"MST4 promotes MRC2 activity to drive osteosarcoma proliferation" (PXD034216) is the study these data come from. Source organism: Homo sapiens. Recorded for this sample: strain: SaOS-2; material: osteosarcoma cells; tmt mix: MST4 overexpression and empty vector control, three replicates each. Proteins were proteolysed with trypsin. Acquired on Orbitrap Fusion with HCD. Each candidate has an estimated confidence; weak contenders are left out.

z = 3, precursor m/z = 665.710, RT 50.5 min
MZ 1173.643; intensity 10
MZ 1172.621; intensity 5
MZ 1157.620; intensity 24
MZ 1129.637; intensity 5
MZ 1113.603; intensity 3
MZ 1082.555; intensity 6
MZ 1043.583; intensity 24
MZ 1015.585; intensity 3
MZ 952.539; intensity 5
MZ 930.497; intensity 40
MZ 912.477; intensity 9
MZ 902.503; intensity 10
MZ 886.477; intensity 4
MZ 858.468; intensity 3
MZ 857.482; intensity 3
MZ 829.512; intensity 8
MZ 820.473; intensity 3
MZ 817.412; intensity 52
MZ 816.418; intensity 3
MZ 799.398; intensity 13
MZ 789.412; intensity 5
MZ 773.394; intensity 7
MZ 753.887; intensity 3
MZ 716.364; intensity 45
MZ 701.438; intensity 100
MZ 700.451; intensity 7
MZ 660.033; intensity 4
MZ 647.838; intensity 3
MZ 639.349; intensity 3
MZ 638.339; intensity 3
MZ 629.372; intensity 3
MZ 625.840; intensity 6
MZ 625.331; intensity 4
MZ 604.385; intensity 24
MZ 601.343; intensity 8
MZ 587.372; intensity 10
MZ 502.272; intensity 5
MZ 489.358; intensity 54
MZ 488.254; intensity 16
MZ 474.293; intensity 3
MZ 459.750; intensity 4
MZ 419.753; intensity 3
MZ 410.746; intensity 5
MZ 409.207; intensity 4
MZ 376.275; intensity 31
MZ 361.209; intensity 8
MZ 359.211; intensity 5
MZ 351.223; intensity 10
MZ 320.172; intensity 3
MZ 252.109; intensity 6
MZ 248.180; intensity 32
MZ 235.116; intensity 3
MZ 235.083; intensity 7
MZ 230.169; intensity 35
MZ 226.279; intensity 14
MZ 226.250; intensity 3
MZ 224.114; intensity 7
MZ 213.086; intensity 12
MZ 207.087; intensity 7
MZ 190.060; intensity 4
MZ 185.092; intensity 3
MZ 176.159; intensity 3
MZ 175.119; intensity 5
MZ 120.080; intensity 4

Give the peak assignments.
y(4)+ = 701.438, y(2)+ = 489.358, b(5)+ = 817.412, b(4)+ = 716.364, b(6)+ = 930.497, tag ion = 230.169, y(1)+ = 376.275, b(8)+ = 1157.620, y(3)+ = 604.385, b(7)+ = 1043.583, b(2)+ = 488.254, b(5)-H2O+ = 799.398, PD internal = 213.086, y(4)++ = 351.223, a(6)+ = 902.503, b(6)-H2O+ = 912.477, b(3)+ = 601.343, NH-CO internal = 224.114, NH internal = 252.109, b(1)+ = 359.211, y(5)-H2O++ = 410.746, y(6)+ = 952.539, a(5)+ = 789.412, prec-NH3+++ = 660.033, PD-CO internal = 185.092, a(7)+ = 1015.585, b(11)++ = 753.887, y(5)++ = 419.753, b(9)++ = 647.838

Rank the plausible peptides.
(tmt)-EELDTLLNHPDIK(tmt)
Confidence: 99%
Lower-ranked matches: none